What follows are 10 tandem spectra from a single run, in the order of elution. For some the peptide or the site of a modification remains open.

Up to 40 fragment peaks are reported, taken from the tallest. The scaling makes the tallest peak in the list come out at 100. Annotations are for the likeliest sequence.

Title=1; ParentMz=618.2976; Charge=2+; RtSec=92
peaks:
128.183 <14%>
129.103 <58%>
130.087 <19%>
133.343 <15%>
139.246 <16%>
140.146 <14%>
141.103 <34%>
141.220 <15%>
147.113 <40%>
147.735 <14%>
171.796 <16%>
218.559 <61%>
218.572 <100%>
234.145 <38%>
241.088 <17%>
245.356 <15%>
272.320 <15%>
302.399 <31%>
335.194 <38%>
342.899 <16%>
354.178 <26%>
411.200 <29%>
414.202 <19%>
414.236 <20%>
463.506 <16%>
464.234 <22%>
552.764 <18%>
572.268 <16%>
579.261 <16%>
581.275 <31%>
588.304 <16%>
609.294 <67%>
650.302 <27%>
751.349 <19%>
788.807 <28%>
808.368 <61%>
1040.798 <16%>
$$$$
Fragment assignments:
- 147.11: y(1)
- 234.15: y(2)
- 335.19: y(3)
- 464.23: y(4)
- 579.26: y(5)
- 650.30: y(6)
- 751.35: y(7)
- 808.37: y(8)
- 129.10: y(1)-H2O
- 130.09: y(1)-NH3
- 411.20: b(3)-NH3
- 609.29: p-H2O^2
Proposed peptide: QGK[+114.0429]GTADETSK
Certainty: confident
PTMs: a diglycine remnant of ubiquitin on K3 | Chemical formula: C48H82N16O22 | Cleavages seen: 8 of 10

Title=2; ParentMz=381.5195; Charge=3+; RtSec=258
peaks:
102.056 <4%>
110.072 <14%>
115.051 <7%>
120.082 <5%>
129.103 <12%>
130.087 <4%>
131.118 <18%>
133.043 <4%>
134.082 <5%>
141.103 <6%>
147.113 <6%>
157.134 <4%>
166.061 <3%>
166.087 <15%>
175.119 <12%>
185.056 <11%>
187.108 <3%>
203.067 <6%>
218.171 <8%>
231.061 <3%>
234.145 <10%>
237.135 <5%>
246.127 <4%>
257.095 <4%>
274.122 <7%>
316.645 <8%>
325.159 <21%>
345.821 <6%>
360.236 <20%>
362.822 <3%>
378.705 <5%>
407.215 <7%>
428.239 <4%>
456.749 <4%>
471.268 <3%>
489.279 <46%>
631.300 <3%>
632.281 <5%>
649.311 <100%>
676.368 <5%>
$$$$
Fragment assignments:
- 147.11: y(1)
- 234.15: y(2)
- 676.37: y(5)
- 407.22: y(6)^2
- 456.75: y(7)^2
- 231.06: b(2)
- 129.10: y(1)-H2O
- 130.09: y(1)-NH3
- 203.07: a(2)
- 102.06: imm E
- 110.07: imm H
Proposed peptide: DDVHAK[+114.0429]ESK
Certainty: fairly confident
PTMs: a diglycine remnant of ubiquitin on K6 | Chemical formula: C46H75N15O19 | Cleavages seen: 5 of 8

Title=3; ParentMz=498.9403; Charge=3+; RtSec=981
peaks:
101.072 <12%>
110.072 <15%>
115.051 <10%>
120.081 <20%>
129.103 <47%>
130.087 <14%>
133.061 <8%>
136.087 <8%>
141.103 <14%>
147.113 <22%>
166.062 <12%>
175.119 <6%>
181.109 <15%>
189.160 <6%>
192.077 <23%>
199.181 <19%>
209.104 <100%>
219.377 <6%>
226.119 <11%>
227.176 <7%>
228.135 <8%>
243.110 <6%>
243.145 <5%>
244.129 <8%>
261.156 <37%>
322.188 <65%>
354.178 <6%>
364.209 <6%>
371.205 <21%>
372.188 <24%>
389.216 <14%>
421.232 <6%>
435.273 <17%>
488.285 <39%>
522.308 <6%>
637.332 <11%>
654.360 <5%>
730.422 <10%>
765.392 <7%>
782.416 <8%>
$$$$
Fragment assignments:
- 147.11: y(1)
- 261.16: y(2)
- 389.22: y(3)
- 488.29: y(4)
- 730.42: y(5)
- 209.10: b(2)
- 322.19: b(3)
- 435.27: b(4)
- 522.31: b(5)
- 637.33: b(6)
- 765.39: b(7)
- 129.10: y(1)-H2O
- 130.09: y(1)-NH3
- 243.15: y(2)-H2O
- 244.13: y(2)-NH3
- 371.21: y(3)-H2O
- 372.19: y(3)-NH3
- 421.23: y(6)-NH3^2
- 181.11: a(2)
- 199.18: int(II-CO)
- 227.18: int(II)
- 228.14: int(VQ)
- 243.11: int(QN)
- 101.07: imm Q
- 110.07: imm H
Proposed peptide: AHIISDQK[+114.0429]VQNK
Certainty: confident
PTMs: a diglycine remnant of ubiquitin on K8 | Chemical formula: C63H107N21O21 | Cleavages seen: 10 of 11

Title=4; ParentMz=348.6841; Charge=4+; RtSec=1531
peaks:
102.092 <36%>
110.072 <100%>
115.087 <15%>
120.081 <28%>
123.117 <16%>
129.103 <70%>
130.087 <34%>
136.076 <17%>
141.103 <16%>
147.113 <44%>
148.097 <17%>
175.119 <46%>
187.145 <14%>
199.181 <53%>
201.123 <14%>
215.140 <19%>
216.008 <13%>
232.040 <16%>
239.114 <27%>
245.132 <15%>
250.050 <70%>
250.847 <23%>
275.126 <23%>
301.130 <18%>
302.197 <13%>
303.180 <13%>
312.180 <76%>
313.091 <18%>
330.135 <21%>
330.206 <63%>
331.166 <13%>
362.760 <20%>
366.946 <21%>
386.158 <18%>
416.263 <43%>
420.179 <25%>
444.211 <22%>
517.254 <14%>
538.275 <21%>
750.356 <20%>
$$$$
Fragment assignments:
- 175.12: y(1)
- 312.18: y(2)
- 538.28: y(4)
- 750.36: y(6)-CH4SO
- 199.18: a(2)
- 110.07: imm H
Proposed peptide: LILTHM[+15.9949]EPEHR
Certainty: fairly confident
PTMs: oxidation on M6 | Chemical formula: C60H98N18O18S | Cleavages seen: 3 of 10

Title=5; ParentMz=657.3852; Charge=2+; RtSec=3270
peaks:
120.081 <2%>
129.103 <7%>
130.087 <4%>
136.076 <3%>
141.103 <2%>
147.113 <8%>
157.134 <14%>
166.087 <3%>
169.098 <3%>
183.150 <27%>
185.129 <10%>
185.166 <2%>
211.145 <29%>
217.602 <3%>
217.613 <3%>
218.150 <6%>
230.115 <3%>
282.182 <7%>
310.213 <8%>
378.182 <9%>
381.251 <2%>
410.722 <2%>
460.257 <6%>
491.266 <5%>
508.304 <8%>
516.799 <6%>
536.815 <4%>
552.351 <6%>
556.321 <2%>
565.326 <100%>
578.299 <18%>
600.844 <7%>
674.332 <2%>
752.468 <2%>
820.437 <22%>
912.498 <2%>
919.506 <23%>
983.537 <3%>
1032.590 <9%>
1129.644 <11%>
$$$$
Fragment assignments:
- 147.11: y(1)
- 218.15: y(2)
- 378.18: y(3)
- 491.27: y(4)
- 578.30: y(5)
- 820.44: y(6)
- 410.72: y(6)^2
- 919.51: y(7)
- 460.26: y(7)^2
- 1032.59: y(8)
- 516.80: y(8)^2
- 1129.64: y(9)
- 565.33: y(9)^2
- 600.84: y(10)^2
- 185.13: b(2)
- 282.18: b(3)
- 129.10: y(1)-H2O
- 130.09: y(1)-NH3
- 556.32: y(9)-H2O^2
- 157.13: a(2)
- 141.10: int(AP-CO)
- 169.10: int(AP)
- 183.15: int(PL-CO)
- 211.15: int(PL)
- 310.21: int(PLV)
- 381.25: int(APLV)
- 552.35: int(PLVK[+114.0429])
- 752.47: int(PLVK[+114.0429]SL)
Proposed peptide: IAPLVK[+114.0429]SLC[+57.0215]AK
Certainty: confident
PTMs: a diglycine remnant of ubiquitin on K6 and carbamidomethylation on C9 | Chemical formula: C58H104N16O16S | Cleavages seen: 10 of 10

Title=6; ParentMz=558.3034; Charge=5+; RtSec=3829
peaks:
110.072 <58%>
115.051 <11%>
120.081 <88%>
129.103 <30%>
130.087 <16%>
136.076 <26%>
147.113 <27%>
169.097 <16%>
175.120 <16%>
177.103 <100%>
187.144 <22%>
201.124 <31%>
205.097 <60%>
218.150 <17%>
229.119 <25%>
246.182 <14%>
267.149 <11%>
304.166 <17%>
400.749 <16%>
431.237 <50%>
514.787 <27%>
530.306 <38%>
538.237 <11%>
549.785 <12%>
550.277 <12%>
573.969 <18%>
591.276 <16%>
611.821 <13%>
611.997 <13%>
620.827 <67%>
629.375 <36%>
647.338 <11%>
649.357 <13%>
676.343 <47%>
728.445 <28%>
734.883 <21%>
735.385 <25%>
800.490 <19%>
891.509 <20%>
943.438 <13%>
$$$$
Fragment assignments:
- 147.11: y(1)
- 218.15: y(2)
- 800.49: y(8)
- 400.75: y(8)^2
- 573.97: y(15)^3
- 649.36: y(17)^3
- 129.10: y(1)-H2O
- 130.09: y(1)-NH3
- 201.12: y(2)-NH3
- 187.14: a(2)
- 110.07: imm H
Proposed peptide: LTK[+114.0429]DGNVLLHEM[+15.9949]QIQHPTASLIAK
Certainty: tentative
Likely co-fragmented peptide: GFVEPDHYVVVGAQR (3+), giving y(1) 175.12, b(2) 205.10, b(3) 304.17, y(4) 431.24, y(5) 530.31, y(6) 629.38, y(7) 728.45, y(8) 891.51

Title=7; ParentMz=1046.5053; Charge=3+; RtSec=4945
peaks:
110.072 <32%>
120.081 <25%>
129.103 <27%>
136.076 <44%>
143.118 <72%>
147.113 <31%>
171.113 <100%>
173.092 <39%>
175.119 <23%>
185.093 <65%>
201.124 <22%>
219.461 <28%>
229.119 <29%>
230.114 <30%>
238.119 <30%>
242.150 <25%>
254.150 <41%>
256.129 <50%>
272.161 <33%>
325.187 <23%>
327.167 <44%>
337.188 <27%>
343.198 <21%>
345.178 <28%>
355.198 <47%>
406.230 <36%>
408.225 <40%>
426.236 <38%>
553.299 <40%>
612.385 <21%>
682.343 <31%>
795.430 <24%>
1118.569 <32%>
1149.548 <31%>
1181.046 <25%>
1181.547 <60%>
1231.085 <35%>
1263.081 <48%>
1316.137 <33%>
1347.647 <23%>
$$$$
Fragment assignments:
- 147.11: y(1)
- 406.23: y(4)
- 553.30: y(5)
- 682.34: y(6)
- 795.43: y(7)
- 1118.57: y(9)
- 1181.05: y(20)^2
- 171.11: b(2)
- 272.16: b(3)
- 129.10: y(1)-H2O
- 254.15: b(3)-H2O
- 355.20: b(4)-H2O
- 426.24: b(5)-H2O
- 143.12: a(2)
- 173.09: int(AT)
- 201.12: int(ID-CO)
- 229.12: int(ID)
- 230.11: int(TAG)
- 242.15: int(AGL)
- 343.20: int(TAGL)
- 345.18: int(ATTA)
- 110.07: imm H
- 120.08: imm F
- 136.08: imm Y
- 1181.55: y(20)^2 isotope
Proposed peptide: VATTAGLYGSNLM[+15.9949]EHTEIDHWLEFSATK
Certainty: fairly confident
PTMs: oxidation on M13 | Chemical formula: C139H209N35O46S | Cleavages seen: 9 of 27

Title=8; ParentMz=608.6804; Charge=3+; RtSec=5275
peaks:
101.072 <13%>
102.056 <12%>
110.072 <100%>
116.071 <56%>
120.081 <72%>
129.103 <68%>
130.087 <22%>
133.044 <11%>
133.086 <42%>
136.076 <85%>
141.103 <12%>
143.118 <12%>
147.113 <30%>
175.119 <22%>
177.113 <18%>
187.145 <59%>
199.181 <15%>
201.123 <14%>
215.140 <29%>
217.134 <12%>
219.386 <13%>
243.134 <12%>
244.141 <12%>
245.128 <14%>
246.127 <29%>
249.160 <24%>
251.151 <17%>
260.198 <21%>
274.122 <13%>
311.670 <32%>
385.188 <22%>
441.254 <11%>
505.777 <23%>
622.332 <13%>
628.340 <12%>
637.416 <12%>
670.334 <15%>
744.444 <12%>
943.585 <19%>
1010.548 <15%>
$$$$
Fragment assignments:
- 116.07: y(1)
- 215.14: y(2)
- 744.44: b(6)
- 441.25: b(7)^2
- 1010.55: b(8)
- 505.78: b(8)^2
- 102.06: imm E
- 110.07: imm H
- 120.08: imm F
Proposed peptide: RLFDVLHEPFLK[+114.0429]VP
Certainty: fairly confident
PTMs: a diglycine remnant of ubiquitin on K12 | Chemical formula: C87H134N22O21 | Cleavages seen: 5 of 13

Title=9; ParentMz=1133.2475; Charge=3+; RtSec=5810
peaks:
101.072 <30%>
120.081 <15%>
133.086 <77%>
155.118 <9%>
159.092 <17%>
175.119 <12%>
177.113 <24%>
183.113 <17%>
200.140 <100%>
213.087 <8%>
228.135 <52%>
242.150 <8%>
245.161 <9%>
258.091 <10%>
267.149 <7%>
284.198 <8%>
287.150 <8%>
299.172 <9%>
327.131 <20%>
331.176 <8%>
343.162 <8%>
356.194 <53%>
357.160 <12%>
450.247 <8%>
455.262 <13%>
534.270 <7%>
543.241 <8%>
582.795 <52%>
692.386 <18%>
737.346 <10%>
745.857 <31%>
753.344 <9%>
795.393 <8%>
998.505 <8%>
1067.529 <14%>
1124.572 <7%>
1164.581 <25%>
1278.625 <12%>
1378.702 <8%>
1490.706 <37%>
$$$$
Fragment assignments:
- 175.12: y(1)
- 450.25: y(4)
- 692.39: y(5)
- 1067.53: y(8)
- 534.27: y(8)^2
- 1164.58: y(9)
- 582.80: y(9)^2
- 1278.63: y(10)
- 1490.71: y(12)
- 745.86: y(12)^2
- 795.39: y(13)^2
- 228.14: b(2)
- 356.19: b(3)
- 455.26: b(4)
- 737.35: y(12)-NH3^2
- 753.34: b(7)-NH3
- 200.14: a(2)
- 213.09: int(PD)
- 242.15: int(IQ)
- 284.20: int(GLI)
- 299.17: int(ANL)
- 327.13: int(PDN)
- 343.16: int(QVD)
- 101.07: imm Q
- 120.08: imm F
- 159.09: imm W
Proposed peptide: NIQVDEANLLTWQGLIVPDNPPYDK[+114.0429]GAFR
Certainty: fairly confident
PTMs: a diglycine remnant of ubiquitin on K25 | Chemical formula: C153H233N41O47 | Cleavages seen: 11 of 28

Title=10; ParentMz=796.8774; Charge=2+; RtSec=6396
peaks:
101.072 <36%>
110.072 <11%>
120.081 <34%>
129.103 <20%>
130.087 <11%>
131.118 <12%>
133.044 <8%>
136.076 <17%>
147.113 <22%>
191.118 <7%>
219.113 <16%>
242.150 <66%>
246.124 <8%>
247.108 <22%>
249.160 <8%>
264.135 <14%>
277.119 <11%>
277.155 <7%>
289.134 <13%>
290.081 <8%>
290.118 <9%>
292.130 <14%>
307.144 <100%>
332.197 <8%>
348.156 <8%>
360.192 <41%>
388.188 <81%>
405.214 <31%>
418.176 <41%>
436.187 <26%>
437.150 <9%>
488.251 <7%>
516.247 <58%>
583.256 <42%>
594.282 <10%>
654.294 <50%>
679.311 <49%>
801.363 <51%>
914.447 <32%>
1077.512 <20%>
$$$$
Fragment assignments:
- 147.11: y(1)
- 307.14: y(2)
- 436.19: y(3)
- 583.26: y(4)
- 654.29: y(5)
- 801.36: y(6)
- 914.45: y(7)
- 1077.51: y(8)
- 388.19: b(3)
- 516.25: b(4)
- 679.31: b(5)
- 129.10: y(1)-H2O
- 130.09: y(1)-NH3
- 289.13: y(2)-H2O
- 290.12: y(2)-NH3
- 418.18: y(3)-H2O
- 594.28: y(9)-H2O^2
- 247.11: a(2)
- 360.19: a(3)
- 488.25: a(4)
- 191.12: int(FA-CO)
- 219.11: int(FA)
- 242.15: int(IQ)
- 249.16: int(YI-CO)
- 264.14: int(QY-CO)
- 277.12: int(FE)
- 277.16: int(YI)
- 290.08: int(EC[+57.0215])
- 292.13: int(QY)
- 332.20: int(LFA)
- 348.16: int(AFE)
- 405.21: int(YIQ)
- 437.15: int(FEC[+57.0215])
- 101.07: imm Q
- 120.08: imm F
- 133.04: imm C(cam)
- 136.08: imm Y
Proposed peptide: [-17.0265]-QYIQYLFAFEC[+57.0215]K
Certainty: confident
PTMs: cyclisation to pyroglutamate on the N-terminus and carbamidomethylation on C11 | Chemical formula: C77H105N15O20S | Cleavages seen: 9 of 11

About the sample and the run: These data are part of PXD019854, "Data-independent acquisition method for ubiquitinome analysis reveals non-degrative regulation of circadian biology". Material from Homo sapiens was analysed. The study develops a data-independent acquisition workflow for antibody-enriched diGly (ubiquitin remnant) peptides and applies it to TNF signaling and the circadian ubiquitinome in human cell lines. Lysis in SDC buffer, reduction/alkylation, trypsin/LysC digestion; basic reversed-phase fractionation into 96 fractions concatenated into pools; K-ε-GG antibody diGly enrichment; nanoLC (50 cm C18) on Q Exactive HF-X, DDA Top12 HCD for library. Recorded for this sample: strain: U2OS; material: cells; treatment: MG132 (proteasome inhibitor); dose: 10 µM; time: 4 h; medium: DMEM with 10% fetal bovine serum; extract: diGly (K-ε-GG) antibody enrichment; fraction: pool P2. Protein cleavage by trypsin. The experiment used HCD for fragmentation.